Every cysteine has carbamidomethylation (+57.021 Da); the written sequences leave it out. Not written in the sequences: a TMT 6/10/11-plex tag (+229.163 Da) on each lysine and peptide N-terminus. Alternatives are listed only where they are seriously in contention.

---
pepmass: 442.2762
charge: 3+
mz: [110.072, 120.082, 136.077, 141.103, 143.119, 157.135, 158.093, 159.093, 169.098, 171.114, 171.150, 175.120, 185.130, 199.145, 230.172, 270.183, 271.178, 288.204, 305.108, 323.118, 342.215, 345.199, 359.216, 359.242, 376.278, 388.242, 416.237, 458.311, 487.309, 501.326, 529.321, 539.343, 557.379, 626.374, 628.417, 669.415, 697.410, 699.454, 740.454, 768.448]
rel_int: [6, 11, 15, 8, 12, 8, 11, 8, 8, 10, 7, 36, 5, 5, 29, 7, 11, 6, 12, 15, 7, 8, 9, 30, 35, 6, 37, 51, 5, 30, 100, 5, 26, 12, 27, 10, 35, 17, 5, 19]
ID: EGLPAAVVALR (prob. 99%)
Modified residues: only the fixed ones | Chemical formula: C57[13C]4H106N15[15N]O16 | Theoretical neutral mass: 1323.8077 Da | Precursor error: -0.7 ppm | Bonds covered: 10 of 10 | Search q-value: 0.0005 | From protein: NAD(P)H-dependent oxidoreductase (H16_A1676, Q0KB16) | Location: 53-63
Peaks accounted for: 141.103 (int. PA-CO) | 143.119 (int. GL-CO) | 157.135 (int. AL-CO) | 158.093 (y1-NH3) | 169.098 (int. PA) | 171.114 (int. GL) | 171.150 (int. VV-CO) | 175.120 (y1) | 185.130 (int. AL) | 199.145 (int. VV) | 230.172 (whole tag) | 270.183 (int. AVV) | 271.178 (y2-NH3) | 288.204 (y2) | 342.215 (y3-NH3) | 359.216 (b1) | 359.242 (y3) | 388.242 (a2) | 416.237 (b2) | 458.311 (y4) | 501.326 (a3) | 529.321 (b3) | 557.379 (y5) | 626.374 (b4) | 628.417 (y6) | 669.415 (a5) | 697.410 (b5) | 699.454 (y7) | 740.454 (a6) | 768.448 (b6)

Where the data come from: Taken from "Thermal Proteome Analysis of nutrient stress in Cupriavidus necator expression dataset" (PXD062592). The sample originates from Cupriavidus necator H16. Experimental condition: strain: H16; material: cells. Protein digestion was performed with trypsin. Instrument | Q Exactive. These are deconvoluted peaks, so an ion of higher charge, the precursor included, can appear at its 1+ m/z.